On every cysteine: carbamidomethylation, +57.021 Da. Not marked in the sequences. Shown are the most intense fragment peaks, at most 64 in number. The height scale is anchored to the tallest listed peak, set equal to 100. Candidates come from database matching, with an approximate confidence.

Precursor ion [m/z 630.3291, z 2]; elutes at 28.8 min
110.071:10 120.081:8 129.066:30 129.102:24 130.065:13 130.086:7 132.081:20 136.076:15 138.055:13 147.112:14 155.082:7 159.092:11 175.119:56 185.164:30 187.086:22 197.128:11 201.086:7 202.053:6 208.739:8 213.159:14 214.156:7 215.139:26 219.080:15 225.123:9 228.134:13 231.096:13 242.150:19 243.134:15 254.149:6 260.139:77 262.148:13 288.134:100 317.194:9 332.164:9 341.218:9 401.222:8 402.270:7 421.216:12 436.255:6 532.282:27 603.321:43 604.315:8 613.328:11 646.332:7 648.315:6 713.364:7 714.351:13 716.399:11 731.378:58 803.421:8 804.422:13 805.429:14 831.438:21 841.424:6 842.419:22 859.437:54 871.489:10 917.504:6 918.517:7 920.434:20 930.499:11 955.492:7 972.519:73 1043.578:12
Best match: TWLQQAGNVSR (confidence 0.99)
Modified residues: none; Elemental formula: C54H86N18O17; Theoretical neutral mass: 1258.6418 Da; Precursor mass error: +1.4 ppm; Matched intensity: 53%; Neutral mass: 1258.644 Da; Cleavage: one end was not made by the enzyme; Residues the ladder does not order: T1-W2, G7-V9
Peak labels:
110.071 10 none
120.081 8 none
129.066 30 int(AG)
129.102 24 none
130.065 13 none
130.086 7 none
132.081 20 none
136.076 15 none
138.055 13 none
147.112 14 none
155.082 7 none
159.092 11 imm W
175.119 56 y1
185.164 30 none
187.086 22 none
197.128 11 none
201.086 7 none
202.053 6 none
208.739 8 none
213.159 14 none
214.156 7 int(LQ-CO)
215.139 26 none
219.080 15 none
225.123 9 none
228.134 13 none
231.096 13 none
242.150 19 int(LQ)
243.134 15 none
254.149 6 none
260.139 77 a2
262.148 13 y2
288.134 100 b2
317.194 9 none
332.164 9 none
341.218 9 none
401.222 8 b3
402.270 7 none
421.216 12 y8-H2O++
436.255 6 none
532.282 27 y5
603.321 43 y6
604.315 8 none
613.328 11 none
646.332 7 none
648.315 6 none
713.364 7 y7-H2O
714.351 13 y7-NH3
716.399 11 none
731.378 58 y7
803.421 8 none
804.422 13 none
805.429 14 none
831.438 21 none
841.424 6 y8-H2O
842.419 22 none
859.437 54 y8
871.489 10 none
917.504 6 none
918.517 7 none
920.434 20 none
930.499 11 none
955.492 7 y9-NH3
972.519 73 y9
1043.578 12 none

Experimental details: Proteolysis: trypsin. Setup: Q Exactive, HCD.